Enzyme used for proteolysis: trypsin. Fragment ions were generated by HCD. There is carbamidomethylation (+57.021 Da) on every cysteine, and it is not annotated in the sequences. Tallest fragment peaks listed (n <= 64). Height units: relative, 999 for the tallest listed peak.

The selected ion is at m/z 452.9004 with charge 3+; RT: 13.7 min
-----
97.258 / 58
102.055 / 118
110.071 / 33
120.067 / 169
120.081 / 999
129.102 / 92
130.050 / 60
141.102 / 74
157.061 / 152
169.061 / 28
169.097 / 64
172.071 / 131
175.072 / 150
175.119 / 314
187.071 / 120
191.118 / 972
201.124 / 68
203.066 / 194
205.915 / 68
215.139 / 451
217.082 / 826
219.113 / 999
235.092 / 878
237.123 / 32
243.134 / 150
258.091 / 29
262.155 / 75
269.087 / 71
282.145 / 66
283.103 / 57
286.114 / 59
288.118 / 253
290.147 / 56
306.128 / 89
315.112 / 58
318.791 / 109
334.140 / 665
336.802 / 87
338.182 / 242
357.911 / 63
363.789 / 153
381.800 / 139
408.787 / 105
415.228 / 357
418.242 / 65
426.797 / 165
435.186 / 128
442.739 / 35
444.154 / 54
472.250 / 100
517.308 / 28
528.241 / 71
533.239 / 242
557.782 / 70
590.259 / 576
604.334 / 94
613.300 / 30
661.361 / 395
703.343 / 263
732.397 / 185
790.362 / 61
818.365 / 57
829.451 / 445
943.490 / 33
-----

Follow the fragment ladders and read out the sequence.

Precursor m/z = 452.9004, charge = 3+, neutral mass = 1355.679 Da.

y series read C-terminus first; origin at water plus a proton (19.018):
y1 175.119: +156.101 = R
y2 290.147: +115.028 = D
y3 418.242: +128.095 = K
y4 517.308: +99.066 = V
y5 604.334: +87.026 = S
y6 661.361: +57.027 = G
y7 732.397: +71.036 = A
y8 829.451: +97.054 = P
y9 943.490: +114.039 = N
Whole peptide (MH+) minus the last y ion: 413.20 = unidentified residues

b ladder, read from the N-terminal end, beginning with a proton (1.007):
b2 243.134: +242.127 = a mass that would fit E + L/I, or K + N
b? 528.241: +285.107 = unidentified residues

b 243.134 plus y 943.490 differs from the neutral mass plus two protons by 171.07 = a mass that would fit G + N

Reading, N- to C-terminus: {242.127}{171.07}NPAGSVKDR (unresolved stretches are given as masses).

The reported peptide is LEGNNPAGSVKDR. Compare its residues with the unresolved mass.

242.127 Da is LE, whose residues add up to 242.127.
171.07 Da is GN, whose residues add up to 171.064.
Total: 1355.679 Da calculated, 1355.679 Da from the precursor.

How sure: 99%
Assigned peaks:
175.119 → y1
290.147 → y2
418.242 → y3
517.308 → y4
604.334 → y5
661.361 → y6
732.397 → y7
829.451 → y8
415.228 → y8^2
943.490 → y9
472.250 → y9^2
557.782 → y11^2
243.134 → b2
528.241 → b5
613.300 → y12-18^2
282.145 → b3-18
215.139 → a2
286.114 → int(GNN)
102.055 → imm. E